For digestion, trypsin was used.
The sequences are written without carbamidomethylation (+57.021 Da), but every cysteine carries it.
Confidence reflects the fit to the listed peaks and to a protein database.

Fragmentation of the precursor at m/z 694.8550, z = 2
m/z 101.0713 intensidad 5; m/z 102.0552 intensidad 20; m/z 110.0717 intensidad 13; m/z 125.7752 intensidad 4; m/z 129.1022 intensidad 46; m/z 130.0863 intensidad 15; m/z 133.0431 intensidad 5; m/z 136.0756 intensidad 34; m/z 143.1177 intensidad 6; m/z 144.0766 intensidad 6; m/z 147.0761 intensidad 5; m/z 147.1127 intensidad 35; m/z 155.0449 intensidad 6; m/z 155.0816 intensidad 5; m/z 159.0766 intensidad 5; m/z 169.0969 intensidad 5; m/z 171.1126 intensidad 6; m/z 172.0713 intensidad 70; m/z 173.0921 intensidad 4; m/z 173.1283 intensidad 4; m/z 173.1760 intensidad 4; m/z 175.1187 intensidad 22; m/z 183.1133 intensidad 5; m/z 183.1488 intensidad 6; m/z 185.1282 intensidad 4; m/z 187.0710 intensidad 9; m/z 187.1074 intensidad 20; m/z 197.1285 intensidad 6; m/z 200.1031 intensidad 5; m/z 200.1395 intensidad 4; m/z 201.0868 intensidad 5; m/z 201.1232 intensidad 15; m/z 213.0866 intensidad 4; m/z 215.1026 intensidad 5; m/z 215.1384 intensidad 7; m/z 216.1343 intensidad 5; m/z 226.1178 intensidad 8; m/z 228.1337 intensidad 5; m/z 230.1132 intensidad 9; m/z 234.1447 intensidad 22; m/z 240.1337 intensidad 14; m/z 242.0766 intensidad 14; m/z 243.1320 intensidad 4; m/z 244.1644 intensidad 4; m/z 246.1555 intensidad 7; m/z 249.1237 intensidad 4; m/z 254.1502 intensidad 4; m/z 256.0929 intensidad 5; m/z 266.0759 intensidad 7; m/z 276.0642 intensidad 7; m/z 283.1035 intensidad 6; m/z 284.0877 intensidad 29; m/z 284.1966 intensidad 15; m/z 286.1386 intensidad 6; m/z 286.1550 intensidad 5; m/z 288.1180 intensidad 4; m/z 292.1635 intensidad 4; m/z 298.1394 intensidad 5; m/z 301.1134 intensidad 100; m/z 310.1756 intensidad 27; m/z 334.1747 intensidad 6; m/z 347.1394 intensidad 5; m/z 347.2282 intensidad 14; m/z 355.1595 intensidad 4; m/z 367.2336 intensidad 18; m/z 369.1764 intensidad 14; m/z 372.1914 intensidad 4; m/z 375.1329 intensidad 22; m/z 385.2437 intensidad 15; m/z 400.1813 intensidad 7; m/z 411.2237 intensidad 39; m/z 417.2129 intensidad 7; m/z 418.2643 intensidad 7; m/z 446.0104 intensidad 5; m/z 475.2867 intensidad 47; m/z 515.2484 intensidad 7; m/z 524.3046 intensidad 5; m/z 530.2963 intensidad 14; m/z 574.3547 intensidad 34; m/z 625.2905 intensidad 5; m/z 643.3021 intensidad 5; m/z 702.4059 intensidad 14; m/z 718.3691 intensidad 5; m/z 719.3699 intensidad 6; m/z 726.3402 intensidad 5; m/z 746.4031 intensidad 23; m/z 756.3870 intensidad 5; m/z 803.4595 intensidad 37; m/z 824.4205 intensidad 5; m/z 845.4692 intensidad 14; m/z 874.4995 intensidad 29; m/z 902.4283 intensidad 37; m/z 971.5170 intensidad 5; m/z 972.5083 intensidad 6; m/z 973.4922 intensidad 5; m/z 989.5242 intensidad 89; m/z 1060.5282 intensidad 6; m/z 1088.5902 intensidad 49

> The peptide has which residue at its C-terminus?
Lysine (K)

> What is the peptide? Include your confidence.
NGEVDATQVGALSK
Reliability: 99%

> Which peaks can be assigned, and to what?
101.07 imm(Q) | 102.06 imm(E) | 129.10 y1-H2O | 130.09 y1-NH3 | 144.08 a2 | 147.11 y1 | 155.04 b2-NH3 | 155.08 int(AT-H2O) | 159.08 int(GE-CO) | 172.07 b2 | 173.09 int(AT) | 173.13 int(LS-CO) | 183.11 int(LS-H2O) | 185.13 int(AL) | 187.07 int(GE) | 187.11 int(VD-CO) | 200.14 int(QV-CO) | 201.12 int(LS) | 215.10 int(VD) | 216.13 y2-H2O | 228.13 int(QV) | 230.11 int(TQ) | 234.14 y2 | 283.10 b3-H2O | 284.09 b3-NH3 | 286.14 int(GEV) | 288.12 int(DAT) | 301.11 b3 | 347.23 y3 | 400.18 b4 | 418.26 y4 | 475.29 y5 | 574.35 y6 | 702.41 y7 | 803.46 y8 | 874.50 y9 | 971.52 y10-H2O | 989.52 y10 | 1088.59 y11

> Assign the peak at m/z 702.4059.
That's y7 at m/z 702.4059, in other words the last 7 residues (QVGALSK), charge 1+.

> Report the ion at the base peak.
The peak at m/z 301.1134 comes from b3, that is, the first 3 residues (NGE), charge 1+.

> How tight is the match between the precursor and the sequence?
The calculated m/z comes out at 694.8544, for an error of +0.8 ppm.

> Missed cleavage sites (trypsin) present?
None present.